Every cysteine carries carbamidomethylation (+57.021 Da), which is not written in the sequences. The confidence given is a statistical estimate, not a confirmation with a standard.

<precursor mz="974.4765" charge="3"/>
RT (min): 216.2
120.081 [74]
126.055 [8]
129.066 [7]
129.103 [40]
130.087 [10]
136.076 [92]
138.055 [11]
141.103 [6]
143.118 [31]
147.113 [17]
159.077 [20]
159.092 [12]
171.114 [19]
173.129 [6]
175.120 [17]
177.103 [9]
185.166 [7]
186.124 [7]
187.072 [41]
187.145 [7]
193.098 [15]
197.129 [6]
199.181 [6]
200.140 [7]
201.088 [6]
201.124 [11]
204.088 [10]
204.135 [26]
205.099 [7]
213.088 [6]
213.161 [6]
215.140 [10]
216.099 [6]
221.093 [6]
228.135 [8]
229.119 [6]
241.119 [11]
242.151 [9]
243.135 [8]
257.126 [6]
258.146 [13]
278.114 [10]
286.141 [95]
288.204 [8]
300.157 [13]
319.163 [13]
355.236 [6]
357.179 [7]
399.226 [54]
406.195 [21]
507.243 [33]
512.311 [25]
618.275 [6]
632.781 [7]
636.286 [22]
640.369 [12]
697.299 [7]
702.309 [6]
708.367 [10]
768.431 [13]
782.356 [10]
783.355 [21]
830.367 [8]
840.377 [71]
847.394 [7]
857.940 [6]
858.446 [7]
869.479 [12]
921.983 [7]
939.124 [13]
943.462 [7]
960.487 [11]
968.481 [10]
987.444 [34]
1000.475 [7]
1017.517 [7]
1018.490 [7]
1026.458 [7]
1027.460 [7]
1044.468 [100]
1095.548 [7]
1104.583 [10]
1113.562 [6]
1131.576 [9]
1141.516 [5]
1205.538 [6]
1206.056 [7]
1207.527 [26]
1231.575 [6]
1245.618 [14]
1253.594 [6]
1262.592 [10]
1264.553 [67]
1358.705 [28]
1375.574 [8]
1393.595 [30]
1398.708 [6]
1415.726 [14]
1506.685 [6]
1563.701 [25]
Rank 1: unknown
Precursor neutral mass: 2920.408 Da

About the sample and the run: The sample comes from Bombyx mori. Sample details: extract: HILIC glycopeptide enrichment, trypsin in-solution digest. Proteins were cut into peptides with trypsin. The measurements used Q Exactive HF as the mass spectrometer and HCD for fragmentation.